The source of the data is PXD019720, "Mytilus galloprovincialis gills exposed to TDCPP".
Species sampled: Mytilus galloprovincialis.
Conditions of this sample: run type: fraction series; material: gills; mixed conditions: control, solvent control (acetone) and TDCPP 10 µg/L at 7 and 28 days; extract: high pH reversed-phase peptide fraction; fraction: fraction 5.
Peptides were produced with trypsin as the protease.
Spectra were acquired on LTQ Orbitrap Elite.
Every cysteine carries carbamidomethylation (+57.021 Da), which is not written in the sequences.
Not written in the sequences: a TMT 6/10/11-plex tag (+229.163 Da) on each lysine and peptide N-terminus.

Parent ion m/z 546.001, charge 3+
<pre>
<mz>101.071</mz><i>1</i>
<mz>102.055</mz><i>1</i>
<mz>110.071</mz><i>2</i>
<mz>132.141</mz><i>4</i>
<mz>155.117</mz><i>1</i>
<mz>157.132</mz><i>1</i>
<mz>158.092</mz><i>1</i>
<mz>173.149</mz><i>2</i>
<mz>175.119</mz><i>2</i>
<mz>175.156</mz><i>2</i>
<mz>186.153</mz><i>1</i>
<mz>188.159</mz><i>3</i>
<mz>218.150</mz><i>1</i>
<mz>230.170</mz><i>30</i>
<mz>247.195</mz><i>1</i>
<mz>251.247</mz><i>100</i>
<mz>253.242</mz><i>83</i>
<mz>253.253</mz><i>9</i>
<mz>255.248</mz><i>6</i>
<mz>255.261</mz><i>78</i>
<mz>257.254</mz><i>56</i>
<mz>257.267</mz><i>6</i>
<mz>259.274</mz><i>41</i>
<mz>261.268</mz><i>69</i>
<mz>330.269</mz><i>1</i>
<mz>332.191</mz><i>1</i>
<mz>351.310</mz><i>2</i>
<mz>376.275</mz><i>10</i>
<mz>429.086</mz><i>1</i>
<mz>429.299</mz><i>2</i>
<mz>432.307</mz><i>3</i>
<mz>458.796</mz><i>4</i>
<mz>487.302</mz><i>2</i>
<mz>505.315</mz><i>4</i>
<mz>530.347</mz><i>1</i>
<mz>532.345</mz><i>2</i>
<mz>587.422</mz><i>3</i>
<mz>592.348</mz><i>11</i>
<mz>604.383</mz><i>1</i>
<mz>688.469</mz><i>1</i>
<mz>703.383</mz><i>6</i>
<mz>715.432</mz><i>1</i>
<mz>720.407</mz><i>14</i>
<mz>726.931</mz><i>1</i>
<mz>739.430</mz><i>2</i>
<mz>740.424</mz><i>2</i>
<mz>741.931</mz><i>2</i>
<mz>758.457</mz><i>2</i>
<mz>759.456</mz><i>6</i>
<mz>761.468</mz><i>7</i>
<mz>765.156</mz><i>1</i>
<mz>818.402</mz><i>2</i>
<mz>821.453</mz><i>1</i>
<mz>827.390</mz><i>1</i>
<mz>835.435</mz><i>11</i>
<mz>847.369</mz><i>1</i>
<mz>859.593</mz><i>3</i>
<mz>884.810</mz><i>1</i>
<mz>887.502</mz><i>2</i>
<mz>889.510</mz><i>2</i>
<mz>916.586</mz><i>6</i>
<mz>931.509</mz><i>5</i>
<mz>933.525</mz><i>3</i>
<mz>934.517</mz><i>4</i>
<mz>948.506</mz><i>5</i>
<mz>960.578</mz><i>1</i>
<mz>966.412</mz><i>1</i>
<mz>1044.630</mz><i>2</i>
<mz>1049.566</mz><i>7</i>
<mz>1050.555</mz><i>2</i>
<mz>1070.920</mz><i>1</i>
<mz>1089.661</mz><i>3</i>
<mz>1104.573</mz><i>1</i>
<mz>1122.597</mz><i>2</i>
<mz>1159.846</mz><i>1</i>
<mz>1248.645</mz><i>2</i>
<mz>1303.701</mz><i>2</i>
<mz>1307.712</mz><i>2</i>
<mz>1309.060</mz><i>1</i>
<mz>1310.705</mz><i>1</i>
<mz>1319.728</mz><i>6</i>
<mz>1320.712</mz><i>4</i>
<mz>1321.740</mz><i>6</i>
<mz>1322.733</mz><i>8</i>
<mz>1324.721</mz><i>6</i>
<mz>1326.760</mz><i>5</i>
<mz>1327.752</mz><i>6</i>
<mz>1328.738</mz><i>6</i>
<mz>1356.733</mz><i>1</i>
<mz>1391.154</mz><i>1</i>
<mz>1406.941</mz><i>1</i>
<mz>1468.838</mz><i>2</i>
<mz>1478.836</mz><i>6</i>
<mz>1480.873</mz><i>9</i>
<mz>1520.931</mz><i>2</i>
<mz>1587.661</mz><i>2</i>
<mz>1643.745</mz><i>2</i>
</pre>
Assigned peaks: cleaved tag at 230.170; y4 at 720.407; y5 at 835.435; y3 at 592.348; y1 at 376.275; y7 at 1049.566; y4-NH3 at 703.383; b4 at 916.586; y6 at 948.506; b4++ at 458.796; y2 at 505.315; b1 at 587.422; b5 at 1044.630; y5-NH3 at 818.402; y2-H2O at 487.302; immonium Q at 101.071; b2 at 688.469; immonium E at 102.055
Top hit: KTIDQSEK
Assignment confidence: probable, 90%
Also possible: none close
Modifications: only the fixed ones
Monoisotopic mass: 1634.9812 Da
Matched intensity: 16%
Cleavages seen: 7 of 7
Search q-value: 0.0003
Order taken from the database: none